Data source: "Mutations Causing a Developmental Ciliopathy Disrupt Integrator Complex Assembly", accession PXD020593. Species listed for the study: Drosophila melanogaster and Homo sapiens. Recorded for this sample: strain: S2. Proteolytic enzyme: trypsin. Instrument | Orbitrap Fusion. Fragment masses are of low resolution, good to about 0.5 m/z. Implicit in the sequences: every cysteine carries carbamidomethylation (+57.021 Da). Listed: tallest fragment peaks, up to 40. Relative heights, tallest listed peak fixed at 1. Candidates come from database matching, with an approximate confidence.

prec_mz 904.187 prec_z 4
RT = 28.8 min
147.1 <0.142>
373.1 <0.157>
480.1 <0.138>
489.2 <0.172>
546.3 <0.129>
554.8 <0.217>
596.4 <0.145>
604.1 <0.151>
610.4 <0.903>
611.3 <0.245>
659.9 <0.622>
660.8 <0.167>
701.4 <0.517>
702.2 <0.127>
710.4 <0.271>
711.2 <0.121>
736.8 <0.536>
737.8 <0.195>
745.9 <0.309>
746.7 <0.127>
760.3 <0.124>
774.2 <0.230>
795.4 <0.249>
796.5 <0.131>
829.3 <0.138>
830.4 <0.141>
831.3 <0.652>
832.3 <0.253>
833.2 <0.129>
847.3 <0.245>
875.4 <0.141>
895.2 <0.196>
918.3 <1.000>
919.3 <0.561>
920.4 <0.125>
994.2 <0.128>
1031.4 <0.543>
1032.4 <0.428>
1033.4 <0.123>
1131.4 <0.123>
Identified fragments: 147.1 y(1) +K, 489.2 y(4) +NEV, 604.1 y(5) +D, 774.2 y(7) +GI, 831.3 y(8) +G, 918.3 y(9) +S, 1031.4 y(10) +I, 760.3 b(7), 847.3 b(8) +S, 546.3 b(10) 2+ +PF, 610.4 b(11) 2+ +Q, 659.9 b(12) 2+ +V, 710.4 b(13) 2+ +T, 745.9 b(14) 2+ +A, 795.4 b(15) 2+ +V, 875.4 b(16) 2+ +C, 829.3 b(8)-H2O, 832.3 y(8) isotope, 919.3 y(9) isotope, 1032.4 y(10) isotope
Interpretation: HAAHTLESPFQVTAVCFGDTGEQVISGGIDNEVK
Probability: 90%
Molecular formula: C156H241N43O54S; Calculated monoisotopic mass: 3612.7155 Da; Explained intensity: 66%; Cleavages seen: 16 of 33; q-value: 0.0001; Taxon: Drosophila melanogaster; Stretches of unproven order: H1-E7, P9-F10, F17-V24, G28-I29, N31-V33